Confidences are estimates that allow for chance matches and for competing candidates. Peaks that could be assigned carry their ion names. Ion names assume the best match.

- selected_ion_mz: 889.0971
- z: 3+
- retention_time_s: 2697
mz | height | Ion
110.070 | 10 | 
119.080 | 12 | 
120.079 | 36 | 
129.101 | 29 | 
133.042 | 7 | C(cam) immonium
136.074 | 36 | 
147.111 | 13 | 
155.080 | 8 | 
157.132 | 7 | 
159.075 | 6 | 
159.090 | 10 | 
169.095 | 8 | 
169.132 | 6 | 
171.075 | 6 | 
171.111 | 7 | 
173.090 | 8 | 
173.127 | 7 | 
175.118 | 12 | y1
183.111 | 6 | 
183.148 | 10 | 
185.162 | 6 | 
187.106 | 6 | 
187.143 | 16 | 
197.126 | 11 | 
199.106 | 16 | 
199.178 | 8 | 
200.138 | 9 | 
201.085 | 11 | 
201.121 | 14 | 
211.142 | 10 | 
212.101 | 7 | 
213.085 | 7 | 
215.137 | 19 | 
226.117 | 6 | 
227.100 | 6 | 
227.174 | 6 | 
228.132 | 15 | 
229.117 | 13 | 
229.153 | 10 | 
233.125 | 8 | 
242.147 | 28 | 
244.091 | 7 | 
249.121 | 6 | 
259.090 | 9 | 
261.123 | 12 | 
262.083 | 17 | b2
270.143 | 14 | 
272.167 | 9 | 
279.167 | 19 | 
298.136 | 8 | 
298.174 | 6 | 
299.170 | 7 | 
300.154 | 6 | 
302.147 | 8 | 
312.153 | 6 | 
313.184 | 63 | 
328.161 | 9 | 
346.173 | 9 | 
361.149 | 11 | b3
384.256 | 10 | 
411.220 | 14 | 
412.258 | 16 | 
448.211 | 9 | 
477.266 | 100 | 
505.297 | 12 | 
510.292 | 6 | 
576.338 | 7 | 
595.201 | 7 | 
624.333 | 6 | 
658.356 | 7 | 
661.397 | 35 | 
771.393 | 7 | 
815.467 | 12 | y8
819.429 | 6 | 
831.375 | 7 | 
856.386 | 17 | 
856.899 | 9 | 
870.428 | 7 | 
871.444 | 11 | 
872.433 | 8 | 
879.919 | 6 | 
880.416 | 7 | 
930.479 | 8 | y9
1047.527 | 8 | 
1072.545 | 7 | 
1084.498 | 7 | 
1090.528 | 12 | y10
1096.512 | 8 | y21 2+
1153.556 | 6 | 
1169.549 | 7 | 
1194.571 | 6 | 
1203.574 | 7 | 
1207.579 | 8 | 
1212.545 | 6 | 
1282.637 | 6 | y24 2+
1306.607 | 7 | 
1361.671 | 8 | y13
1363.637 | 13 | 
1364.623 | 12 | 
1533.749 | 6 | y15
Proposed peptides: {"TC[Carbamidomethyl]VITDDIVDTAGTLC[Carbamidomethyl]N[Deamidated]AAGALKER": "75%"}
Observed mass: 2664.269 Da

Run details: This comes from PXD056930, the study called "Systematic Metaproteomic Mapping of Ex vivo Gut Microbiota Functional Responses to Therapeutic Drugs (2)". Conditions of this sample: organism: human gut metagenome; material: feces (ex vivo cultured gut microbiota). The proteins underwent trypsin digestion. The instrument was Orbitrap Exploris 480, and the fragmentation method was HCD.